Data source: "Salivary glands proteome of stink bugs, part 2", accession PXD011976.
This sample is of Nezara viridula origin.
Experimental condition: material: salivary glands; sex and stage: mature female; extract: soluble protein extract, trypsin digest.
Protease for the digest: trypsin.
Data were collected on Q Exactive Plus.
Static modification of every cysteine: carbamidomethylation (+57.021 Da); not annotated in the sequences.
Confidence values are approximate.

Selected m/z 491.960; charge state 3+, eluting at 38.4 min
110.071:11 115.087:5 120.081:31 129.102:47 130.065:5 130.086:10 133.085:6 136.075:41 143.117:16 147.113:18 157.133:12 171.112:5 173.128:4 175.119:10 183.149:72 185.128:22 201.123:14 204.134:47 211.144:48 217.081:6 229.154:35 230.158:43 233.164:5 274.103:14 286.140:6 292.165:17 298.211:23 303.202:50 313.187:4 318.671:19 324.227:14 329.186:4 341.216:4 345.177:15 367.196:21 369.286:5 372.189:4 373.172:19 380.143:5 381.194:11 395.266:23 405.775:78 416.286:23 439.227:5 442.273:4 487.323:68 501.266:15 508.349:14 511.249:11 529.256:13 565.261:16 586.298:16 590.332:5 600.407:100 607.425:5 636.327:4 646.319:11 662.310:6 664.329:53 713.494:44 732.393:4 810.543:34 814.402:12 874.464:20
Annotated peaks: {"y1": 147.113, "y2": 204.134, "y3": 303.202, "y4": 416.286, "y5": 487.323, "y6": 600.407, "y7": 713.494, "y8": 810.543, "y8 2+": 405.775, "b2": 292.165, "b5": 565.261, "b6": 664.329, "b7 2+": 381.194, "b8": 874.464, "y1-H2O": 129.102, "y1-NH3": 130.086, "b6-H2O": 646.319, "b7-H2O 2+": 372.189, "int(IA-CO)": 157.133, "int(PL-CO)": 183.149, "int(IA)": 185.128, "int(PL)": 211.144, "int(SE)": 217.081, "int(SEG)": 274.103, "int(EGV)": 286.140, "int(LIA)": 298.211, "int(PLI)": 324.227, "int(AIVG)": 341.216, "int(KSE)": 345.177, "int(SEGV)": 373.172, "int(PLIA)": 395.266, "int(PLIAI)": 508.349, "imm(Y)": 136.075}
Call: YKSEGVPLIAIVGK
Confidence: near certain
Molecular formula: C69H116N16O19
Share of listed intensity explained: 74%
Taxon: Nezara viridula
Measured neutral mass: 1472.858 Da